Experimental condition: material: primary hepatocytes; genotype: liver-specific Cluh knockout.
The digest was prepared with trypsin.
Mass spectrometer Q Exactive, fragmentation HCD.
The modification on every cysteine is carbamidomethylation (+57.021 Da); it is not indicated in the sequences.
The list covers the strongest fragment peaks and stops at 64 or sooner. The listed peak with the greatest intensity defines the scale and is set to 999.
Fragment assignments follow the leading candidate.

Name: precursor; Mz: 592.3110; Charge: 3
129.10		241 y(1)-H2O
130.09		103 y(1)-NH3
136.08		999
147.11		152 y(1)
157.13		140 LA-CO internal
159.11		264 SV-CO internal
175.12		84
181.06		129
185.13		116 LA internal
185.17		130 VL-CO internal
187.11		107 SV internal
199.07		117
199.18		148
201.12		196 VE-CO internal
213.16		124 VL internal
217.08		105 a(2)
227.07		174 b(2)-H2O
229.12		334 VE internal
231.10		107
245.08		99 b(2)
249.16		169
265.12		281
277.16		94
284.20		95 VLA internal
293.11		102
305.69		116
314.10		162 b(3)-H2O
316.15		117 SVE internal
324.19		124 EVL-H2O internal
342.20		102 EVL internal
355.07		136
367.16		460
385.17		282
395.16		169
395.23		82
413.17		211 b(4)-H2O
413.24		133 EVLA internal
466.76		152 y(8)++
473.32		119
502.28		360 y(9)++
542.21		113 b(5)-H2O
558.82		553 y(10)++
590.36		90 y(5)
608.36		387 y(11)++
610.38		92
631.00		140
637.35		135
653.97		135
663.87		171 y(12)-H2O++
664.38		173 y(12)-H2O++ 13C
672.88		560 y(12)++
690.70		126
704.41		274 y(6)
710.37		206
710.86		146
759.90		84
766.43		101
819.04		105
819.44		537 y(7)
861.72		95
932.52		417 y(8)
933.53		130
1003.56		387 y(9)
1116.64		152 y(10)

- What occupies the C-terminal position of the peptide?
  Lysine (K).

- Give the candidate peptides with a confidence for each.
  EDSVEVLAIDNTSVRK
Certainty: confident, 99%

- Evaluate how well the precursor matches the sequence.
  The theoretical m/z is 592.3109, which gives an error of +0.2 ppm.

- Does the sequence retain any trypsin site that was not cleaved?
  1 left uncut: after R15.

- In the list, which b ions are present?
  b2.

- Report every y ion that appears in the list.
  y1, y5, y6, y7, y8, y9, y10, y11 and y12.